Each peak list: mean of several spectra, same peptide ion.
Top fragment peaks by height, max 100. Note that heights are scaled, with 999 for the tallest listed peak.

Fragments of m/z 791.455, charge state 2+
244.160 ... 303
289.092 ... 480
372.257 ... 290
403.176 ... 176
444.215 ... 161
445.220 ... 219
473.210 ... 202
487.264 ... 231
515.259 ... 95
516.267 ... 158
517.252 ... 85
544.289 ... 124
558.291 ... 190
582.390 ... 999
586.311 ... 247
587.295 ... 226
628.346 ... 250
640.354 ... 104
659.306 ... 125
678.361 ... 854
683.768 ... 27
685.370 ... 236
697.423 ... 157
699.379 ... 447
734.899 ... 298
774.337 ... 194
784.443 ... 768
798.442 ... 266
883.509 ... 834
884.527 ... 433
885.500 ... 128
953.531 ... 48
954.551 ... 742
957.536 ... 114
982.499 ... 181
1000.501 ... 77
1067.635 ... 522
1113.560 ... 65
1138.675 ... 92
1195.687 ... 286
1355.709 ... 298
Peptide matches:
1. IIC[+57.0215]GALAVSDPLKPK 99%
Order not fixed by the main ion series: P11-L12, P14-K15
Identified fragments: {"y2": 244.160, "int(C[+57.0215]GA)": 289.092, "y3": 372.257, "b4": 444.215, "a5": 487.264, "b5": 515.259, "y5": 582.390, "b6": 628.346, "y13++": 678.361, "y6": 697.423, "b7": 699.379, "y14++": 734.899, "y7": 784.443, "b8": 798.442, "y8": 883.509, "y8 iso1": 884.527, "y9": 954.551, "b10-H2O": 982.499, "b10": 1000.501, "y10": 1067.635, "y11": 1138.675, "y12": 1195.687, "y13": 1355.709}

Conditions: The specimen is from Zea mays. The technique used to fragment the peptides was CID.